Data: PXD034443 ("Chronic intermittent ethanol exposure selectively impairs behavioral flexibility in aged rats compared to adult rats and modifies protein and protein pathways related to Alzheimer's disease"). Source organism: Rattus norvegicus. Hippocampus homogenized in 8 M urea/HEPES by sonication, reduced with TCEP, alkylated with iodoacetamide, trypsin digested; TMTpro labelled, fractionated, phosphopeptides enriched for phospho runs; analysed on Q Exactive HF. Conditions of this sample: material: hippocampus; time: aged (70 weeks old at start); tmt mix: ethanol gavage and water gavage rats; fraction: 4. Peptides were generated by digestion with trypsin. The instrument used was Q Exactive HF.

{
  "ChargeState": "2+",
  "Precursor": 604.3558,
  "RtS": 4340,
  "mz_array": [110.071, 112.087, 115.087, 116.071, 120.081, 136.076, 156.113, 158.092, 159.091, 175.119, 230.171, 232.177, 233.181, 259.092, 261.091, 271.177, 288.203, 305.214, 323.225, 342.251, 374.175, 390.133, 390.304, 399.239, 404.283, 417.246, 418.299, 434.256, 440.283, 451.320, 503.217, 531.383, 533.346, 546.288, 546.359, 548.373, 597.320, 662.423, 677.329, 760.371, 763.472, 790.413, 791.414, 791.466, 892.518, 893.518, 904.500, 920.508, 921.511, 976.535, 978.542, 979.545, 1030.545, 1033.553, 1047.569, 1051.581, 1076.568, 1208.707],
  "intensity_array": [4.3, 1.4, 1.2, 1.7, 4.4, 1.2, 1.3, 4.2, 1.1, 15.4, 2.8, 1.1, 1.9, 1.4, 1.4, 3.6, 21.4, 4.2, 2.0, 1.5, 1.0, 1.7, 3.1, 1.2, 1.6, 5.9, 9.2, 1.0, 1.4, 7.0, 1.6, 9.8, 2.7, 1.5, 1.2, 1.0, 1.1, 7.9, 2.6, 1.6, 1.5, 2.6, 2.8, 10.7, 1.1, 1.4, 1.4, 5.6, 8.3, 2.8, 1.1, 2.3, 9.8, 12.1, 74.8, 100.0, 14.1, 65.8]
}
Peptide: [+304.2071]-ILMEEIR (about even, 60%) or [+304.2071]-LLMEELR (about even, 40%)
Leucine and isoleucine cannot be told apart here.
Observed mass: 1206.697 Da
Identified fragments (first sequence): 112.087 -> Imm-R-NH3, 158.092 -> y_1-NH3, 175.119 -> y_1, 271.177 -> y_2-NH3, 288.203 -> y_2, 305.214 -> intact tag, 374.175 -> int LME, 390.133 -> int MEE, 390.304 -> a_1, 399.239 -> y_3-H2O, 417.246 -> y_3, 418.299 -> b_1, 503.217 -> int LMEE, 531.383 -> b_2, 546.288 -> y_4, 662.423 -> b_3, 677.329 -> y_5, 763.472 -> a_4, 790.413 -> y_6, 791.466 -> b_4, 892.518 -> a_5, 920.508 -> b_5